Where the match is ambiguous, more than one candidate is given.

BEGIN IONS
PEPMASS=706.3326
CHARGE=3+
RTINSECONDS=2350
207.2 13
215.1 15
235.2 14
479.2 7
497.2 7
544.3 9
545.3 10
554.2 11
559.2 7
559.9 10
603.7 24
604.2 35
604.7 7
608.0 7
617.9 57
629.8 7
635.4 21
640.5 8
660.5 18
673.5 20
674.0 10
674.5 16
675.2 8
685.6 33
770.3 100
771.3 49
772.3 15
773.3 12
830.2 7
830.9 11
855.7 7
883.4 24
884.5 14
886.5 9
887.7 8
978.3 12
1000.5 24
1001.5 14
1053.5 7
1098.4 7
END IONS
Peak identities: 544.3 = y4 | 770.3 = y6 +PE | 883.4 = y7 +I | 559.2 = y9^2 +PH | 830.2 = y14^2 | 635.4 = y16^3 +ED | 215.1 = b2 +VD | 886.5 = b8 | 1000.5 = b9 +N | 617.9 = b11^2 +PH | 771.3 = y6 13C | 884.5 = y7 13C | 1001.5 = b9 13C
Candidate: VDEDGKEINPHIPEYM[+15.9949]SK, 99%
Mods: oxidation on M16; Intensity explained: 50%; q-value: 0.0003

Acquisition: The sample originates from Arabidopsis thaliana. Sample conditions: genotype: DCS5 overexpression (YFP tag); treatment: immunoprecipitation bait DCS5 (YFP tag). Proteins were proteolysed with trypsin. Acquired on Orbitrap Fusion with HCD. MS2 resolution: low (0.5 m/z tolerance).